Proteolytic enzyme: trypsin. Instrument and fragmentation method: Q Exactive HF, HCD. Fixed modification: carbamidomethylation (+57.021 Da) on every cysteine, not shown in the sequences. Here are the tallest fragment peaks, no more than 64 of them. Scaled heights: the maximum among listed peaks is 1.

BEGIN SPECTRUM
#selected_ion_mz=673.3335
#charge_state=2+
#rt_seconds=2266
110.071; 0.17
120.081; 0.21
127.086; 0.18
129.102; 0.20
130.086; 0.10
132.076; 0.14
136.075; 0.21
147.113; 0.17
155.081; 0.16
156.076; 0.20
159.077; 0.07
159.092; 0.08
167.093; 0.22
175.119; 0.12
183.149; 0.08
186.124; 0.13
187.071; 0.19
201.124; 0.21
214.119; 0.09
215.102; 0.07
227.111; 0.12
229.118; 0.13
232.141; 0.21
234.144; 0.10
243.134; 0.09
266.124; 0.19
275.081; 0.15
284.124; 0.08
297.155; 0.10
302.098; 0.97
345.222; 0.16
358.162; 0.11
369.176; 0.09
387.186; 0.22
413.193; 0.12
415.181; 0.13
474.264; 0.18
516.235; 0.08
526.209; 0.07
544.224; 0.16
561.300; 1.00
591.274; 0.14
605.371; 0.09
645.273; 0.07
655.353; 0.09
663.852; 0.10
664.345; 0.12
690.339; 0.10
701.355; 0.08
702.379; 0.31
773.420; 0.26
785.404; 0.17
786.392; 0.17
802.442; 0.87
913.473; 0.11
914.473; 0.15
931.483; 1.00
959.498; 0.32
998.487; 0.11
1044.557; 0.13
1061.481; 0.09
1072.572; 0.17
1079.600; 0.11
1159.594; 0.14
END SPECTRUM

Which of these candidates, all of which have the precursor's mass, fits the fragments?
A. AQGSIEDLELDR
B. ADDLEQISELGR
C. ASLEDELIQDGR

Option B, ADDLEQISELGR.

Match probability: 99%
Peak labels:
  159.077 a2
  175.119 y1
  187.071 b2
  201.124 IS internal
  229.118 DL internal
  232.141 y2
  243.134 LE internal
  302.098 b3
  345.222 y3
  358.162 DLE internal
  387.186 a4
  415.181 b4
  474.264 y4
  526.209 b5-H2O
  544.224 b5
  561.300 y5
  802.442 y7
  913.473 y8-H2O
  931.483 y8
  1044.557 y9
  1159.594 y10